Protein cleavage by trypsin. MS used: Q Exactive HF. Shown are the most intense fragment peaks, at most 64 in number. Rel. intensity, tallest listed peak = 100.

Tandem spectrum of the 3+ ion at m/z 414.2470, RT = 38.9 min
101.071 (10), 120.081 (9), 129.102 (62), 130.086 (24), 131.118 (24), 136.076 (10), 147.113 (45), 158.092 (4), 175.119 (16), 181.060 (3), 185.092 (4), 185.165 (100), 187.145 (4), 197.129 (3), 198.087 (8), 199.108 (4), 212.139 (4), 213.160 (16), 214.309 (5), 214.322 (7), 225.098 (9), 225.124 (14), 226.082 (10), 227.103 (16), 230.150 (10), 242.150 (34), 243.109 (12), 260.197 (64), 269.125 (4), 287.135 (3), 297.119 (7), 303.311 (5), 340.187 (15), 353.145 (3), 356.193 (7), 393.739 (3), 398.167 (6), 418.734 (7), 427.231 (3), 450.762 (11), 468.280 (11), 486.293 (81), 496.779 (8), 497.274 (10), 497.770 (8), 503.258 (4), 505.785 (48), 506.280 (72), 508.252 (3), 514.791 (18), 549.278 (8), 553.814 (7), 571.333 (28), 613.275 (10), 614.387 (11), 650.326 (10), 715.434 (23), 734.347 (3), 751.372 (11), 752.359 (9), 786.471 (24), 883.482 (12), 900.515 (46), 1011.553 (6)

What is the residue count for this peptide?
Number of residues: 11.

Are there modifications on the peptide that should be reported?
No, none to report.

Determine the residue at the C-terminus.
Lysine (K).

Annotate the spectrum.
147.113 [y(1) +K] | 260.197 [y(2) +I] | 486.293 [y(4) +PE] | 614.387 [y(5) +K] | 715.434 [y(6) +T] | 786.471 [y(7) +A] | 393.739 [y(7)^2] | 900.515 [y(8) +N] | 450.762 [y(8)^2] | 514.791 [y(9)^2 +Q] | 571.333 [y(10)^2 +L] | 213.160 [b(2) +VL] | 129.102 [y(1)-18] | 130.086 [y(1)-17] | 468.280 [y(4)-18] | 883.482 [y(8)-17] | 1011.553 [y(9)-17] | 505.785 [y(9)-18^2] | 506.280 [y(9)-17^2] | 185.165 [a(2)] | 199.108 [PE-28 internal] | 212.139 [TK-18 internal] | 227.103 [PE internal] | 230.150 [TK internal] | 242.150 [LQ internal] | 243.109 [QN internal] | 269.125 [NAT-18 internal] | 287.135 [NAT internal] | 340.187 [PEI internal] | 356.193 [LQN internal] | 427.231 [LQNA internal] | 101.071 [immonium Q]

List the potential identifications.
1. VLQNATKPEIK	confident

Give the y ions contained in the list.
y1, y2, y4, y5, y6, y7, y8, y9 and y10.

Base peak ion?
The ion at m/z 185.165 is a(2), corresponding to the first 2 residues (VL), charge 1+, minus CO.

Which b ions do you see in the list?
b2.